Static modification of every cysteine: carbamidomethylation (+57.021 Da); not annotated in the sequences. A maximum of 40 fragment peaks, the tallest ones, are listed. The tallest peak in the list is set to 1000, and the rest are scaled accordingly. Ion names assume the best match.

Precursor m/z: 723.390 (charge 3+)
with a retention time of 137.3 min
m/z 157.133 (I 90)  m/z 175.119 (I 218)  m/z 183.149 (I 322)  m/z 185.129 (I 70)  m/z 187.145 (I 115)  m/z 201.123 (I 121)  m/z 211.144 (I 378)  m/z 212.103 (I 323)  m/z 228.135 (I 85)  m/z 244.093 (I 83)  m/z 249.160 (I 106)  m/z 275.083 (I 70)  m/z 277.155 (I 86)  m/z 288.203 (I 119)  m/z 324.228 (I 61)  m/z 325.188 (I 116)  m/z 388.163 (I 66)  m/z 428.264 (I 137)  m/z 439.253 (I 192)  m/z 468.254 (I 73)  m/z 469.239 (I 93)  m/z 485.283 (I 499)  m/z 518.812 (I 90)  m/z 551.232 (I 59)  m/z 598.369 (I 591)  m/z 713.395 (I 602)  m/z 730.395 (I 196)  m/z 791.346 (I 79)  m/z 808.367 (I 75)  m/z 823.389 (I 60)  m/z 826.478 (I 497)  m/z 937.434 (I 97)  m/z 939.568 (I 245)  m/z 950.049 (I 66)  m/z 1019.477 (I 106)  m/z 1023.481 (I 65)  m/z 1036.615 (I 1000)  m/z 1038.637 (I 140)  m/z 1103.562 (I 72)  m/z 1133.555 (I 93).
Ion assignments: 175.119 (y1); 183.149 (internal LP-CO); 211.144 (internal LP); 212.103 (internal PN); 228.135 (internal NL); 249.160 (a2); 275.083 (internal NC); 277.155 (b2); 324.228 (internal LPL); 325.188 (internal PNL); 388.163 (internal NCL); 428.264 (y4); 439.253 (internal PLID); 468.254 (y5-NH3); 485.283 (y5); 518.812 (y10(2+)); 551.232 (b4); 598.369 (y6); 713.395 (y7); 791.346 (b7-NH3); 808.367 (b7); 826.478 (y8); 939.568 (y9); 1036.615 (y10)
Interpretation: LYNCLGSPNLPLIDIGGPVR
Reliability: confident
Mods: only the fixed ones | Elemental formula: C97H158N26O28S | Matched intensity: 79% | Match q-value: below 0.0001 | Residues the ladder does not order: L1-Y2, N3-C4, L5-S7, P8-L10, G17-V19

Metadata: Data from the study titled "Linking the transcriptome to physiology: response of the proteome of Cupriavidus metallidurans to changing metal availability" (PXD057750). The material is from Cupriavidus metallidurans CH34. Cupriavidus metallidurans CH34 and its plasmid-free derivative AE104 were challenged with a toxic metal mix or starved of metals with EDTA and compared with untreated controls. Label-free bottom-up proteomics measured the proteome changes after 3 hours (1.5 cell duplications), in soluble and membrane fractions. The sample: medium: Tris-buffered mineral salt medium with sodium gluconate. The proteins underwent trypsin digestion. Acquired on Orbitrap Exploris 480 with HCD.